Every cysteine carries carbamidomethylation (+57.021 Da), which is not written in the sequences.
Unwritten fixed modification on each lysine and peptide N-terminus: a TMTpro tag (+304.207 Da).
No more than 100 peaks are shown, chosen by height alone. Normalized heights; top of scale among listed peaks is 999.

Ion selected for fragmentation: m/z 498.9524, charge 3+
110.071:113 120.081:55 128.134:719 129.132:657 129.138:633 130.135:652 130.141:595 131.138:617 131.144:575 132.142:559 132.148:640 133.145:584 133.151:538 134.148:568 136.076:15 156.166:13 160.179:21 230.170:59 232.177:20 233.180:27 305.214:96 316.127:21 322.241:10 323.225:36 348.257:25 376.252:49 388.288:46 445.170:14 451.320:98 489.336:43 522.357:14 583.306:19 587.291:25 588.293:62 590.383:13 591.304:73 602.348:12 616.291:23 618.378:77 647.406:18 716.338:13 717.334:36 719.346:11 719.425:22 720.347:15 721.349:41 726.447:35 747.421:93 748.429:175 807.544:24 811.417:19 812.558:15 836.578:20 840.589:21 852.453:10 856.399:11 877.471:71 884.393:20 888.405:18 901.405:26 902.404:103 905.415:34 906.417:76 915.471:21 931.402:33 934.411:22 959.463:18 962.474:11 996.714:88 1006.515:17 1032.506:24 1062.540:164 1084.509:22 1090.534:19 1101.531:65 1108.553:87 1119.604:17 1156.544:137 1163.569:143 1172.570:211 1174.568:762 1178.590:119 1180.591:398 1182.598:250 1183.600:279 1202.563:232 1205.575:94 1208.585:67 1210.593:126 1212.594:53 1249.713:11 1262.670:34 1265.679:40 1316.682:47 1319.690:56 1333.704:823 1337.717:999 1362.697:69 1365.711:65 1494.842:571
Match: ALEEAGFK + a sodium ion in place of a proton (+21.982 Da) (site open) (confidence 40%); anything else (confidence 60%)
Labelled peaks: [(128.134, "tag reporter"), (129.132, "tag reporter"), (130.135, "tag reporter"), (132.148, "tag reporter"), (129.138, "tag reporter"), (131.138, "tag reporter"), (130.141, "tag reporter"), (133.145, "tag reporter"), (131.144, "tag reporter"), (1494.842, "precursor"), (134.148, "tag reporter"), (132.142, "tag reporter"), (133.151, "tag reporter"), (451.320, "y(1)"), (305.214, "tag ion"), (618.378, "b(3)"), (877.471, "y(5)"), (120.081, "Imm-F"), (376.252, "b(1)"), (489.336, "b(2)"), (726.447, "y(4)"), (348.257, "a(1)"), (1119.604, "y(7)"), (1006.515, "y(6)"), (590.383, "a(3)")]

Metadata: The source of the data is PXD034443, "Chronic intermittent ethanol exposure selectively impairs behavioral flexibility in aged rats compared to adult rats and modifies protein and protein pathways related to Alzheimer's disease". The sample comes from Rattus norvegicus. Experimental condition: material: hippocampus; time: aged (70 weeks old at start); tmt mix: ethanol gavage and water gavage rats; fraction: 1. Proteolysis: trypsin. The data come from Q Exactive HF.